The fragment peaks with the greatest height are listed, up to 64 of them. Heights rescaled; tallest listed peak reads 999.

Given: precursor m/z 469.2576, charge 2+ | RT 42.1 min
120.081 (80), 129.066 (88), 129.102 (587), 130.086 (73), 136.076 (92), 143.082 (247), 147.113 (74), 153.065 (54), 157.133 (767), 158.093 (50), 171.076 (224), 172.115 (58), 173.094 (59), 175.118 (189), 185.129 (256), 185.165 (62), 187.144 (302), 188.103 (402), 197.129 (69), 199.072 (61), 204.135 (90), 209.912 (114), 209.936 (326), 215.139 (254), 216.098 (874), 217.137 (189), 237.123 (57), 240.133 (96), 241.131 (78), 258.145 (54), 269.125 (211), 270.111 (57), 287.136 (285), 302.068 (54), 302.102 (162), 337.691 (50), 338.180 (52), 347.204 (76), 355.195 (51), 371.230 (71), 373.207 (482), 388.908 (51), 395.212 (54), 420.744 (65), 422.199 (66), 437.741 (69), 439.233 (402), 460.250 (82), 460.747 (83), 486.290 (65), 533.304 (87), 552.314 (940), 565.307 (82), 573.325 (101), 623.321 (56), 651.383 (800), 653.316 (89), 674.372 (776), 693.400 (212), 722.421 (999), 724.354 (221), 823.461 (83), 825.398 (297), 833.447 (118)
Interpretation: NTAVITYR, probability 0.99
Modifications: none | Molecular formula: C41H68N12O13 | Monoisotopic mass: 936.5029 Da | Mass error: -2.4 ppm | Matched intensity: 48% | Bond coverage: 7 of 7 | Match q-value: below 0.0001 | From protein: Mini-ribonuclease 3 (mrnC, A0A3S6QSG9) | Protein positions: 90-97 | Order not shown by the fragments: none
Assignments: 175.118 (y1 +R); 338.180 (y2 +Y); 439.233 (y3 +T); 552.314 (y4 +I); 651.383 (y5 +V); 722.421 (y6 +A); 823.461 (y7 +T); 216.098 (b2 +NT); 287.136 (b3 +A); 158.093 (y1-17); 422.199 (y3-17); 199.072 (b2-17); 269.125 (b3-18); 270.111 (b3-17); 188.103 (a2); 460.250 (prec-18(2+)); 460.747 (prec-17(2+)); 173.094 (internal TA); 187.144 (internal IT-28); 197.129 (internal IT-18); 215.139 (internal IT); 136.076 (imm. Y)

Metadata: Conditions of this sample: organism: Liquorilactobacillus hordei; strain: TMW 1.1822; material: whole culture cells; treatment: none (single culture); time: 10 hour; medium: water kefir medium. Digestion enzyme: trypsin. The spectra come from Q Exactive HF, and fragmentation was by HCD.